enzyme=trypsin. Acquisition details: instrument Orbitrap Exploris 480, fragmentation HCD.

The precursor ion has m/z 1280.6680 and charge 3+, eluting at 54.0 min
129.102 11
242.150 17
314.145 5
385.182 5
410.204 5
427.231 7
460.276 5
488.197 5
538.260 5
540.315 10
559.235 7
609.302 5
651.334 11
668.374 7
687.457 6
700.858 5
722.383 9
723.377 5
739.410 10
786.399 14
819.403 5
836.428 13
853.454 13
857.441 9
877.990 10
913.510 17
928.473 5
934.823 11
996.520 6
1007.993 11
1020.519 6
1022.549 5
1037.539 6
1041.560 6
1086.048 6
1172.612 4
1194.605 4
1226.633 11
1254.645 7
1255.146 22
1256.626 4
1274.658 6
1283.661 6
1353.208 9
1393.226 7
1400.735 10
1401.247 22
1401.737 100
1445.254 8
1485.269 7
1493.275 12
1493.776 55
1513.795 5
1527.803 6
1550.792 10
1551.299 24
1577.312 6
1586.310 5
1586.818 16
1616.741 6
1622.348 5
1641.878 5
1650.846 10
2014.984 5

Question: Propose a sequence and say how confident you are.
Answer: AATDEAKVAALMEVLKLAPQEYVDNFYGDVKAEIK
Estimated confidence: 99%

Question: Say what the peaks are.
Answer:
y1-H2O 129.102
int(VAA) 242.150
y4 460.276
b5 488.197
b6 559.235
b13++ 651.334
b14++ 700.858
b8 786.399
b9 857.441
b17++ 877.990
b18++ 913.510
b10 928.473
y17++ 1007.993
y9 1022.549
b11 1041.560
b12 1172.612
precursor-H2O+++ 1274.658
y11 1283.661
b15 1513.795
y27++ 1527.803
y28++ 1577.312
b16 1641.878
y17 2014.984

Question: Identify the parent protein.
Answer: Thioredoxin domain (Amuc_0147, B2ULU7), residues 157 to 191.

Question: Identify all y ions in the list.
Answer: y4, y9, y11, y17, y27 and y28.

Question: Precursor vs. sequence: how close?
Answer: Expected m/z 1280.6640; deviation +3.1 ppm.